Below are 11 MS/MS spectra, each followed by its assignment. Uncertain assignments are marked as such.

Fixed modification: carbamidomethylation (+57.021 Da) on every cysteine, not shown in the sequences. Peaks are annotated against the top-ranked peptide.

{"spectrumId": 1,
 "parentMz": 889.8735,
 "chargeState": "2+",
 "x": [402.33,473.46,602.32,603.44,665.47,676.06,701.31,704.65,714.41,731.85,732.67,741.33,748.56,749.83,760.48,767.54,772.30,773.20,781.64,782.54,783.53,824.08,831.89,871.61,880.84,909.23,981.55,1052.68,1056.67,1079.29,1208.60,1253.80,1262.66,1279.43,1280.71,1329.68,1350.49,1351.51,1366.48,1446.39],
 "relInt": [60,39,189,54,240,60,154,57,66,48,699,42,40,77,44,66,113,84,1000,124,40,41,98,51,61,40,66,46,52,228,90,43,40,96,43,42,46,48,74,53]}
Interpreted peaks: {"402.33": "y4", "473.46": "y5 +A", "602.32": "y6 +E", "701.31": "y7 +V", "772.30": "y8 +A", "1056.67": "y11 +GNL", "714.41": "y14 2+ +GS[Phospho]M[Oxidation]", "749.83": "y15 2+ +A", "981.55": "y10-H2O", "1329.68": "y14-H3PO4", "665.47": "y14-H3PO4 2+", "909.23": "b9-H3PO4", "1079.29": "b11-H3PO4", "1208.60": "b12-H3PO4", "1279.43": "b13-H3PO4", "1366.48": "b14-H3PO4", "1446.39": "b14-H2O", "880.84": "precursor-H2O 2+", "603.44": "y6 iso1"}
Matches:
- S[Phospho]LAGS[Phospho]M[Oxidation]GNLAVEASPAK (prob. 99%)
Mods: phosphorylation on S1, phosphorylation on S5 and oxidation on M6; Error: -1.9 ppm; Share of listed intensity explained: 39%

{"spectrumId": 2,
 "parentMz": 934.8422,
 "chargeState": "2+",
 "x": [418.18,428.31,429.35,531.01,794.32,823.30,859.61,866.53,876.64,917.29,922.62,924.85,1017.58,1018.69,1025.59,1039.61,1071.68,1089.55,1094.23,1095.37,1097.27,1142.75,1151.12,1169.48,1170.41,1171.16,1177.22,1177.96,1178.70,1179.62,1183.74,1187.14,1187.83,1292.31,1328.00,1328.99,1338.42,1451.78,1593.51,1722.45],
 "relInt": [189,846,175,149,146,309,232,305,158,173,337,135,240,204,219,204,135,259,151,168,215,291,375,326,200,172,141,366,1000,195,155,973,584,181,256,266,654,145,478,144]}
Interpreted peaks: {"1338.42": "y11", "1451.78": "y12 +L", "418.18": "b3 +[Acetyl]-M[Oxidation]DL", "531.01": "b4 +L", "866.53": "b7 +GDY", "1593.51": "b13", "1722.45": "b14 +E"}
Matches:
- [Acetyl]-M[Oxidation]DLLGDYSDS[Phospho]DNEEK (prob. 40%)
- [Acetyl]-M[Oxidation]DLLGDYS[Phospho]DSDNEEK (prob. 35%)
- [Acetyl]-M[Oxidation]DLLGDY[Phospho]SDSDNEEK (prob. 10%)
Positional isomers that this scan does not fully resolve.

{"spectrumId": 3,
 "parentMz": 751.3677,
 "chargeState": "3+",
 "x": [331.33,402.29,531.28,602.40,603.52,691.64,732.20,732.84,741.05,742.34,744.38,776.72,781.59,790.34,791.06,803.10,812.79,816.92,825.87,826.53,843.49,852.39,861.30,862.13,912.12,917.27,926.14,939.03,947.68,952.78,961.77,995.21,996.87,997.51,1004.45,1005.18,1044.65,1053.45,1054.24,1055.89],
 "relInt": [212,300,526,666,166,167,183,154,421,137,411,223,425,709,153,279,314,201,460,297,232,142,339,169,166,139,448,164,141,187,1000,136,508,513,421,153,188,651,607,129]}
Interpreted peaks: {"331.33": "y3 +ALK", "402.29": "y4 +A", "531.28": "y5 +E", "602.40": "y6 +A", "744.38": "y8 +AA", "843.49": "y9 +V", "790.34": "b16 2+", "825.87": "b17 2+ +A", "861.30": "b18 2+ +A", "926.14": "b19 2+ +E", "961.77": "b20 2+ +A", "996.87": "b21 2+ +A", "1053.45": "b22 2+ +L", "781.59": "b16-H2O 2+", "816.92": "b17-H2O 2+", "852.39": "b18-H2O 2+", "1004.45": "b22-H3PO4 2+", "1044.65": "b22-H2O 2+", "603.52": "y6 iso1"}
Matches:
- SGSREQS[Phospho]VAGVAEAVAAAEAALK (prob. 45%)
- SGS[Phospho]REQSVAGVAEAVAAAEAALK (prob. 30%)
- S[Phospho]GSREQSVAGVAEAVAAAEAALK (prob. 20%)
Positional isomers that this scan does not fully resolve.

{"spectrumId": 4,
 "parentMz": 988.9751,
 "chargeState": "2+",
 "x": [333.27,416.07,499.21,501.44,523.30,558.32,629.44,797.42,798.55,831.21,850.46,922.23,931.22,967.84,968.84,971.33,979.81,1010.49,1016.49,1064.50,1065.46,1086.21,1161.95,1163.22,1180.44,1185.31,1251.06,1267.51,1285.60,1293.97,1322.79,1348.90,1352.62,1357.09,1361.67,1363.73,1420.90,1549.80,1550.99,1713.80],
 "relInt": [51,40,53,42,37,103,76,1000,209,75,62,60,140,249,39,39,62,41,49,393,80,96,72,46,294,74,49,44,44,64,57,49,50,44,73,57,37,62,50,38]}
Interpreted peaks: {"333.27": "y3 +SAR", "501.44": "y5 +PA", "558.32": "y6 +G", "629.44": "y7 +A", "797.42": "y9 +PA", "967.84": "y11 +GL", "1549.80": "y16", "499.21": "b5", "1010.49": "b9", "1180.44": "b11 +GL", "1348.90": "b13 +PA", "1713.80": "b18-H2O", "798.55": "y9 iso1", "968.84": "y11 iso1"}
Matches:
- LSQVASS[Phospho]QEGLPAAGPASAR (prob. 65%)
- LSQVAS[Phospho]SQEGLPAAGPASAR (prob. 30%)
Positional isomers that this scan does not fully resolve.

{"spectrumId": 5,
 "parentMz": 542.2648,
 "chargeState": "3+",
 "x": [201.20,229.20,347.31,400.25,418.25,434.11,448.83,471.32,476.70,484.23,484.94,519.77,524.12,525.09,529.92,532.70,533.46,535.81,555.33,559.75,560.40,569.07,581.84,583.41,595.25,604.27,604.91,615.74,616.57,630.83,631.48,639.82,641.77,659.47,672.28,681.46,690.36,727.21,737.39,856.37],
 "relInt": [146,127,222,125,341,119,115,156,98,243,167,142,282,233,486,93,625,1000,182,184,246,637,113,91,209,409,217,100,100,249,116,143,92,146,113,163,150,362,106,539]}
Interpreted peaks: {"347.31": "y3 +TAR", "418.25": "y4 +A", "560.40": "y6 +AA", "631.48": "y7 +A", "533.46": "b11 2+", "569.07": "b12 2+ +A", "604.27": "b13 2+ +A", "639.82": "b14 2+ +A", "690.36": "b15 2+ +T", "229.20": "y2-NH3", "400.25": "y4-H2O", "471.32": "y5-H2O", "737.39": "b7-H2O", "448.83": "b10-H3PO4 2+", "484.23": "b11-H3PO4 2+", "555.33": "b13-H3PO4 2+", "681.46": "b15-H2O 2+"}
Matches:
- RSSLSGS[Phospho]PAAAAAATAR (prob. 50%)
- RS[Phospho]SLSGSPAAAAAATAR (prob. 15%)
- RSS[Phospho]LSGSPAAAAAATAR (prob. 15%)
- RSSLS[Phospho]GSPAAAAAATAR (prob. 10%)
Positional isomers that this scan does not fully resolve.

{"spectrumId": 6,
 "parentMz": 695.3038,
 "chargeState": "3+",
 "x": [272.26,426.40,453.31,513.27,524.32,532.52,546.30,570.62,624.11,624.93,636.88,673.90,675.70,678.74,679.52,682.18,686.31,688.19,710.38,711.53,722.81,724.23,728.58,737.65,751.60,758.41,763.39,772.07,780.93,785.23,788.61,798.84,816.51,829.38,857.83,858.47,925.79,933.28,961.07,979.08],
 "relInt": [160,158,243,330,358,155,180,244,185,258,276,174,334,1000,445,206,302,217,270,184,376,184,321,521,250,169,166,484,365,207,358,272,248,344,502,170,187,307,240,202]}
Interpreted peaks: {"272.26": "y2 +PR", "453.31": "y3 +T[Phospho]", "524.32": "y4 +A", "710.38": "y6 +VS", "933.28": "y19 2+", "780.93": "b17 2+", "816.51": "b18 2+ +A", "426.40": "y4-H3PO4", "763.39": "y7-H2O", "772.07": "b17-H2O 2+", "857.83": "b19-H3PO4 2+", "728.58": "b16-H2O 2+ or y15-H2O 2+", "737.65": "y15 2+ or b16 2+"}
Matches:
- FAPGTHS[Phospho]PGGAATAAVSAT[Phospho]PR (prob. 65%)
- FAPGT[Phospho]HSPGGAATAAVSAT[Phospho]PR (prob. 15%)
Positional isomers that this scan does not fully resolve.

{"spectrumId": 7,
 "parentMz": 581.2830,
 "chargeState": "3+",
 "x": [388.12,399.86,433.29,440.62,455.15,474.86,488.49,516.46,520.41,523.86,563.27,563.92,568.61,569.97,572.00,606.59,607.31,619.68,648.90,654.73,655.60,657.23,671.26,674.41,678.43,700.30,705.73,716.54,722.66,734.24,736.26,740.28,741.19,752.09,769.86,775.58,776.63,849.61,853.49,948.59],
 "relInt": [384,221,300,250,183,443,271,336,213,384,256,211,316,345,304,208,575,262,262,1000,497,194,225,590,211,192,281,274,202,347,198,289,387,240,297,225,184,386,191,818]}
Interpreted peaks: {"433.29": "y5", "674.41": "y8 +VAA", "619.68": "b13 2+", "705.73": "b15 2+ +AT", "769.86": "b17 2+ +AG", "606.59": "b14-H3PO4 2+", "657.23": "b15-H3PO4 2+ or y8-NH3", "741.19": "b16 2+ or b8-H3PO4"}
Matches:
- TAS[Phospho]ELGLSASAVAATAGGK (prob. 65%)
- T[Phospho]ASELGLSASAVAATAGGK (prob. 15%)
- TASELGLS[Phospho]ASAVAATAGGK (prob. 10%)
Positional isomers that this scan does not fully resolve.

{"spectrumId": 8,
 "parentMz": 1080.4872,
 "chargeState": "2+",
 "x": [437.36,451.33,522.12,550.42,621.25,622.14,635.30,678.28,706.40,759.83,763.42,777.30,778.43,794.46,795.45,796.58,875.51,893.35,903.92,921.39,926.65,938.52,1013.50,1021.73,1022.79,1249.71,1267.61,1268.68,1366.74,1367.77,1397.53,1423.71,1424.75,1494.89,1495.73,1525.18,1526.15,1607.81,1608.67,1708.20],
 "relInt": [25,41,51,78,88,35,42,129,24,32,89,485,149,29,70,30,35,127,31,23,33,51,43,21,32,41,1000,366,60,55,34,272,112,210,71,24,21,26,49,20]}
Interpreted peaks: {"635.30": "y6", "706.40": "y7 +A", "763.42": "y8 +G", "926.65": "y9 +Y", "1267.61": "y12 +PDE", "1366.74": "y13 +V", "1423.71": "y14 +G", "1494.89": "y15 +A", "1607.81": "y16 +L", "903.92": "y18 2+ +QA", "794.46": "b8", "893.35": "b9 +V", "1397.53": "b13", "1249.71": "y12-H2O", "938.52": "y19-H3PO4 2+", "777.30": "b8-NH3", "795.45": "b9-H3PO4", "875.51": "b9-H2O", "778.43": "b8-NH3 iso1", "796.58": "b9-H3PO4 iso1", "1268.68": "y12 iso1", "1367.77": "y13 iso1", "1424.75": "y14 iso1", "1495.73": "y15 iso1"}
Matches:
- VSS[Phospho]QALAGVPDEYGASLCGAK (prob. 80%)
- VS[Phospho]SQALAGVPDEYGASLCGAK (prob. 20%)
Positional isomers that this scan does not fully resolve.

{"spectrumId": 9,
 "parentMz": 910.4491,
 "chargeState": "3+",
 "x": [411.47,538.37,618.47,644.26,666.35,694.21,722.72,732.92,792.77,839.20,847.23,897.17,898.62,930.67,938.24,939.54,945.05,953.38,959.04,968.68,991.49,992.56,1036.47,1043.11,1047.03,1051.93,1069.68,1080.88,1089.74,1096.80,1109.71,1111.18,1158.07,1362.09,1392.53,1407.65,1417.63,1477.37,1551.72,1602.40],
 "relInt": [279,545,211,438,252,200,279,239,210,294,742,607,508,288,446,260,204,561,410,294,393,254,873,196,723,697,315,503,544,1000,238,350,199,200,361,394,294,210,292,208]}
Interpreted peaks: {"538.37": "y4", "847.23": "y19 2+", "897.17": "y20 2+ +V", "1089.74": "y25 2+", "1036.47": "b11", "1417.63": "b16", "953.38": "b22 2+", "1096.80": "b26 2+", "732.92": "y16-H2O 2+"}
Matches:
- T[Phospho]GSLLGSLGAVGGPGIGGM[Oxidation]AGVGSAAPFFK (prob. 25%)
- TGS[Phospho]LLGSLGAVGGPGIGGM[Oxidation]AGVGSAAPFFK (prob. 20%)
- TGSLLGS[Phospho]LGAVGGPGIGGM[Oxidation]AGVGSAAPFFK (prob. 15%)
Positional isomers that this scan does not fully resolve.

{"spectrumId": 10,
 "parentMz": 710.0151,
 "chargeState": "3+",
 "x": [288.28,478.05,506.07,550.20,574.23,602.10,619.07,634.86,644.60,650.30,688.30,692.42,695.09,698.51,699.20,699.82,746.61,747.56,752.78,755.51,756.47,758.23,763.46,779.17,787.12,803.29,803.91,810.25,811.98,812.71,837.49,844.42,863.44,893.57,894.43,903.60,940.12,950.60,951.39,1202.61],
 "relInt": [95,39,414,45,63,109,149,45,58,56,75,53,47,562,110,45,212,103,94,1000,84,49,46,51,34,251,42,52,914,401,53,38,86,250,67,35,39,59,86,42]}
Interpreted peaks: {"288.28": "y2 +IR", "698.51": "y12 2+", "755.51": "y13 2+ +N", "811.98": "y14 2+ +L", "893.57": "y15 2+ +Y", "950.60": "y16 2+ +N", "506.07": "b4", "619.07": "b5 +L", "863.44": "b15 2+", "688.30": "y6-NH3", "844.42": "y15-H3PO4 2+", "602.10": "b5-NH3"}
Matches:
- [Acetyl]-GENYLNSPIS[Phospho]LISKSDIR (prob. 35%)
- [Acetyl]-GENYLNSPISLIS[Phospho]KSDIR (prob. 30%)
- [Acetyl]-GENYLNS[Phospho]PISLISKSDIR (prob. 20%)
- [Acetyl]-GENYLNSPISLISKS[Phospho]DIR (prob. 5%)
Positional isomers that this scan does not fully resolve.

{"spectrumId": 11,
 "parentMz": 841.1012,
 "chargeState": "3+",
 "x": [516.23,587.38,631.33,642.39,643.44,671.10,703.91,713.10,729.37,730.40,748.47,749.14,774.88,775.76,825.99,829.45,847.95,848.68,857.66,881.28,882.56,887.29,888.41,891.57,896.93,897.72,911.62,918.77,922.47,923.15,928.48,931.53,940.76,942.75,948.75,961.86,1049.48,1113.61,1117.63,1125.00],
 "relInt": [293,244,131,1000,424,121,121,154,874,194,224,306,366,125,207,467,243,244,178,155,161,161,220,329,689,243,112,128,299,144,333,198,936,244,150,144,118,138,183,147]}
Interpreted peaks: {"642.39": "y6", "729.37": "y7 +S", "857.66": "y8 +Q", "928.48": "y9 +A", "896.93": "b17 2+", "940.76": "b18 2+ +S", "1117.63": "b22 2+", "631.33": "b13-H3PO4 2+", "713.10": "b14-H3PO4 2+", "748.47": "b15-H3PO4 2+", "847.95": "b17-H3PO4 2+", "891.57": "b18-H3PO4 2+", "931.53": "b18-H2O 2+", "1125.00": "b23-H3PO4 2+", "643.44": "y6 iso1", "730.40": "y7 iso1"}
Matches:
- RSS[Phospho]APGAQQLLGLYAAQSPSGLLR (prob. 45%)
- RS[Phospho]SAPGAQQLLGLYAAQSPSGLLR (prob. 45%)
Positional isomers that this scan does not fully resolve.

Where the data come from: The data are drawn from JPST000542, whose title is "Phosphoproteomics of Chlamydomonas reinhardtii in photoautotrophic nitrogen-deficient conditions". Proteolysis: trypsin. Instrument used: LTQ Orbitrap. Expect fragment mass errors of up to 0.5 m/z.